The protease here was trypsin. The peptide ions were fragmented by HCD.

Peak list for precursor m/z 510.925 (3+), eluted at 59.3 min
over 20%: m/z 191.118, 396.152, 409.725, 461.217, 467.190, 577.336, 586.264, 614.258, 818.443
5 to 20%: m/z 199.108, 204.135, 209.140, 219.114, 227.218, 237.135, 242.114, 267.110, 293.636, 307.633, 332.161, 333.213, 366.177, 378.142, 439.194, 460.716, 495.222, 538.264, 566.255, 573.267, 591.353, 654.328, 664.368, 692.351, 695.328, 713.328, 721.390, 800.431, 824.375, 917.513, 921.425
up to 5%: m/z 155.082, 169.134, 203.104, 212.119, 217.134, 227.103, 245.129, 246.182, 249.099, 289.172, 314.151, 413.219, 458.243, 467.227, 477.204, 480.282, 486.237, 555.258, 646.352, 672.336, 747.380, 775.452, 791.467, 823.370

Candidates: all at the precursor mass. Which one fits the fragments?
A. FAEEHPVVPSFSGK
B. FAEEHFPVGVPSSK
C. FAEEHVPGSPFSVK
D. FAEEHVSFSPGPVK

Option C. The counts of b and y ions that match are 8 for A, 6 for B, 16 for C and 11 for D.

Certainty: 0.99
Annotation: y2 246.182, y3 333.213, y4 480.282, y5 577.336, y5^2+ 289.172, y6 664.368, y7 721.390, y8 818.443, y8^2+ 409.725, y9 917.513, y13^2+ 692.351, b2 219.114, b4 477.204, b5 614.258, b5^2+ 307.633, b6 713.328, y6-18 646.352, y8-18 800.431, a2 191.118, a5 586.264, internal-PG 155.082, internal-HV-28 209.140, internal-PF-28 217.134, internal-HV 237.135, internal-PGS 242.114, internal-PF 245.129, internal-EH-18 249.099, internal-EH 267.110, internal-SPF-18 314.151, internal-SPF 332.161, internal-EHV 366.177, internal-EEH-18 378.142, internal-EEH 396.152, internal-AEEH 467.190, internal-PGSPF 486.237, internal-EEHV 495.222, internal-PGSPFS 573.267